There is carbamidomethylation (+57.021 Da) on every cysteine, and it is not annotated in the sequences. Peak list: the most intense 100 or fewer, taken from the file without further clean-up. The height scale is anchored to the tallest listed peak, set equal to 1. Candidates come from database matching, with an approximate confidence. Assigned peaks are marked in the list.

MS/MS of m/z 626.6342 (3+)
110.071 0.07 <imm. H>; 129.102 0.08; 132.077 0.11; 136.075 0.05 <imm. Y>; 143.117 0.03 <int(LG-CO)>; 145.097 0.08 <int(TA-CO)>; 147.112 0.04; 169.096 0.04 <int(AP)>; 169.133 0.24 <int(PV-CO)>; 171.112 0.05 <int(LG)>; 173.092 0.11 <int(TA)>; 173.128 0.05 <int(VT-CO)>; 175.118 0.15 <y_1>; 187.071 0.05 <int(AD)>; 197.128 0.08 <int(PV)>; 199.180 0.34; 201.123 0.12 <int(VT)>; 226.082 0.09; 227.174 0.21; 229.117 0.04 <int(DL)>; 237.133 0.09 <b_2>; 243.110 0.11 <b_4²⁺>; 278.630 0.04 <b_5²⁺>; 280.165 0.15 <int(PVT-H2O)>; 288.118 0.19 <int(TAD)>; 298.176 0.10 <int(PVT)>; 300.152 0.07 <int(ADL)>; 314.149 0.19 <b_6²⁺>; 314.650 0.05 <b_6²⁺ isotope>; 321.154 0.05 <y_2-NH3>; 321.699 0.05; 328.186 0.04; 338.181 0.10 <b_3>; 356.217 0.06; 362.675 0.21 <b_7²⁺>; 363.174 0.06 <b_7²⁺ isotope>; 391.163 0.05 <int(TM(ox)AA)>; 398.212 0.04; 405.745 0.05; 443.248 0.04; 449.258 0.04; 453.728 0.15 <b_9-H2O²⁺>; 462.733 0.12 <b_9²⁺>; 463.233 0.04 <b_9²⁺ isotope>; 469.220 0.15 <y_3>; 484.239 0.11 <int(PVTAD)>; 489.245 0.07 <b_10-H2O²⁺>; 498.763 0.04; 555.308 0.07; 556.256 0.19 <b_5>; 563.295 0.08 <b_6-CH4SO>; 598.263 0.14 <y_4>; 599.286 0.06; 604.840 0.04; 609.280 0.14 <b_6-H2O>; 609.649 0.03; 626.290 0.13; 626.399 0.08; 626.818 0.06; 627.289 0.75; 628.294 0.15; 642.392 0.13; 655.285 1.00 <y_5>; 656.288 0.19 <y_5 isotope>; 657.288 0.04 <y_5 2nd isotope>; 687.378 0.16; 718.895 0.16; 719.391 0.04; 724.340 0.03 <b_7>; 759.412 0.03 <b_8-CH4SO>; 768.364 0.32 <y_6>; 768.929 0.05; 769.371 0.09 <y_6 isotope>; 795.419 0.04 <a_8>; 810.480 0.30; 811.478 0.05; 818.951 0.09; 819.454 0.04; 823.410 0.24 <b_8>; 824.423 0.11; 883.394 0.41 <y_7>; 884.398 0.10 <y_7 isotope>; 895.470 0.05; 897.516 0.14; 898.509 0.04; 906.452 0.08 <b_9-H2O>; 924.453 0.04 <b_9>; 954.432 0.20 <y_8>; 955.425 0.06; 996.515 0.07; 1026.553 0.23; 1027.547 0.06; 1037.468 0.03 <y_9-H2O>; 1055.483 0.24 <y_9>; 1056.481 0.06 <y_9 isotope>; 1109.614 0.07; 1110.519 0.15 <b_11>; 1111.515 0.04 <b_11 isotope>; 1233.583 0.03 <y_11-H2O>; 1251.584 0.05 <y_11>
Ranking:
  VHTM(ox)AAPVTADLGEMYR, probability 99%
Chemical formula: C80H128N22O26S2 | Calculated mass: 1876.8812 Da | Error: -0.2 ppm | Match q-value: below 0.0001 | Precursor neutral mass: 1876.881 Da
Probable co-eluting peptide: LIESPAPGIISR, 2+, precursor 626.87. Ions: b_2 at 227.174, b_3 at 356.217, b_4 at 443.248, y_6 at 642.392, y_8 at 810.480, y_9 at 897.516, y_10 at 1026.553

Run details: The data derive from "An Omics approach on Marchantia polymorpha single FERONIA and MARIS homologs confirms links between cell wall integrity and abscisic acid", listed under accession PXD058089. Sample: Marchantia polymorpha. Experimental condition: run type: fraction series; material: thallus with rhizoids; pooled conditions: Tak-1, Tak-2, Mpfer-1, Mpmri-1; extract: strong cation exchange fractionation; fraction: SCX fraction 8. The digestion used trypsin. How were the spectra acquired? On Q Exactive Plus, using HCD.